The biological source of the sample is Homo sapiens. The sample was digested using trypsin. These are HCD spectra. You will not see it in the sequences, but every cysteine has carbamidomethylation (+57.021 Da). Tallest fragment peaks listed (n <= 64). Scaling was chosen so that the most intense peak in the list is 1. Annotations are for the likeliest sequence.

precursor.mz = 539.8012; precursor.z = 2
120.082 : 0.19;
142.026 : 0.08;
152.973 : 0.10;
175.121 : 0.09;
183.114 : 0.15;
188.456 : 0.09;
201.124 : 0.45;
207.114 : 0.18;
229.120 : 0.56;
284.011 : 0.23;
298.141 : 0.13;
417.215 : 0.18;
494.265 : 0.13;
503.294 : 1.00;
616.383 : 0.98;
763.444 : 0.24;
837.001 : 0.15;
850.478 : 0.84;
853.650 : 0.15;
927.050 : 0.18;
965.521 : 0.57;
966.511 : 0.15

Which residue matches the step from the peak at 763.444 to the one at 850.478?
Difference 87.034, in line with serine (S) (residue mass 87.032).

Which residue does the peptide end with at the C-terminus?
Arginine (R).

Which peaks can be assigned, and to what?
175.121 [y1+]; 503.294 [y4+]; 616.383 [y5+]; 763.444 [y6+]; 850.478 [y7+]; 965.521 [y8+]; 229.120 [b2+]; 298.141 [b3-H2O+]; 201.124 [a2+]; 120.082 [immonium F]

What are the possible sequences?
LDSFLSQLR - 0.99

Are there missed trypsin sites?
The peptide contains none.

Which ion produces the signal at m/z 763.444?
The identity of the m/z 763.444 peak is y6+: the last 6 residues (FLSQLR), charge 1+.

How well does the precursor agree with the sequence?
The calculated m/z equals 539.7982; accordingly, the error equals +5.5 ppm.

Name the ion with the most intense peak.
m/z 503.294 is assigned as y4+, that is, the last 4 residues (SQLR), charge 1+.